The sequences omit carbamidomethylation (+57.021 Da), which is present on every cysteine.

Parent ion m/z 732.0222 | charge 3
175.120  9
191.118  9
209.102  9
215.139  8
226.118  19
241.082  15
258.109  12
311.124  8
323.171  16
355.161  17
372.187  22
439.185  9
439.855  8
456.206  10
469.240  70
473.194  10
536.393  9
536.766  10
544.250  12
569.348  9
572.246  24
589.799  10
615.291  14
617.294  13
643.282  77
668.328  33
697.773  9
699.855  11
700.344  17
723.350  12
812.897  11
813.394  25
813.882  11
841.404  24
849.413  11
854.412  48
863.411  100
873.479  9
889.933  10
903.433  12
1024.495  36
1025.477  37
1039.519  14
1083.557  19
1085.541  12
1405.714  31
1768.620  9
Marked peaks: y3 = 372.187, y4 = 469.240, y9 = 1039.519, b5 = 572.246, b6 = 643.282, b15(2+) = 812.897, b16(2+) = 863.411, b19(2+) = 1024.495, y2-NH3 = 258.109, y3-NH3 = 355.161, b16-H2O(2+) = 854.412, b17-NH3(2+) = 903.433, a2 = 191.118, a5 = 544.250, a6 = 615.291, int(HA) = 209.102, int(PQ) = 226.118, int(PPQ) = 323.171
Sequences that fit:
1) AFSEHAPSLQSSRPETPPQQ: probable
Monoisotopic mass: 2193.0451 Da; Bonds covered: 7 of 19; Protein: Na(+)/H(+) antiporter (napA3, O67823); Position in protein: 403-422; Protein's organism: Aquifex aeolicus

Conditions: Taxon: Aquifex aeolicus. Conditions of this sample: strain: VF5; material: cells; medium: SME mineral medium with thiosulfate under H2/CO2; time: late exponential phase; extract: total protein extract (5% SDS), S-Trap digestion. Protease for the digest: trypsin. Tandem mass spectra were obtained on Q Exactive by means of HCD fragmentation.